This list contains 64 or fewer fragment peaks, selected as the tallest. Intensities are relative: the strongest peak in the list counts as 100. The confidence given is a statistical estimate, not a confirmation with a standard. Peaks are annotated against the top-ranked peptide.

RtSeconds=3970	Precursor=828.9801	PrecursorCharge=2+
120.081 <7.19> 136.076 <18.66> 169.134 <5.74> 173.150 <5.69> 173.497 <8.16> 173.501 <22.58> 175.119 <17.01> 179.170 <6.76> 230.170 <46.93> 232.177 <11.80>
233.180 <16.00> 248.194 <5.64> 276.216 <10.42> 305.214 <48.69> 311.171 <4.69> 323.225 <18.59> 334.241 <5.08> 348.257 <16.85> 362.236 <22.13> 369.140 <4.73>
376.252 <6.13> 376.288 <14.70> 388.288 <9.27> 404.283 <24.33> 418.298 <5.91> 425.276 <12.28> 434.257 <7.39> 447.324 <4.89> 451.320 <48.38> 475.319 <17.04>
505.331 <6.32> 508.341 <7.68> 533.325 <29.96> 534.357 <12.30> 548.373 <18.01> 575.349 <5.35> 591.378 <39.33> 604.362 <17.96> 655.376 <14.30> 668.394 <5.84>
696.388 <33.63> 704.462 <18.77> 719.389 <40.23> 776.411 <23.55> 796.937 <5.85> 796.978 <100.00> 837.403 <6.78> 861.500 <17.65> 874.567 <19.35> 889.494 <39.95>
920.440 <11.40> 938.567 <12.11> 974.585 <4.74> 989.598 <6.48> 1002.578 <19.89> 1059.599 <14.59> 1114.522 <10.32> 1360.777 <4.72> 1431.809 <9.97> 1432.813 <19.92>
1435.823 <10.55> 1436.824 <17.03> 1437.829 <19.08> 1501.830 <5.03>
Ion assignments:
305.214	cleaved tag
334.241	a1
362.236	b1
447.324	a2
451.320	y1
475.319	b2
534.357	y2-CH4SO
591.378	y3-CH4SO
604.362	b3
655.376	y3
704.462	y4-CH4SO
719.389	b4
776.411	b5
796.978	precursor-CH4SO++
861.500	a6
874.567	y6-CH4SO
889.494	b6
938.567	y6
974.585	a7
989.598	y7-CH4SO
1002.578	b7
1059.599	b8
Peptide: [+304.2071]-GLEDGLLGM[+15.9949]K[+304.2071] (99%)
Mods: a TMTpro tag on the N-terminus, oxidation on M9 and a TMTpro tag on K10 | Monoisotopic mass: 1655.9413 Da | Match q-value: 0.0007 | Protein's organism: Rattus norvegicus | Order taken from the database: none

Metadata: The sample was prepared from Rattus norvegicus. Sample conditions: material: whole brain. Proteolytic enzyme: trypsin. How were the spectra acquired? On Orbitrap Fusion, using HCD.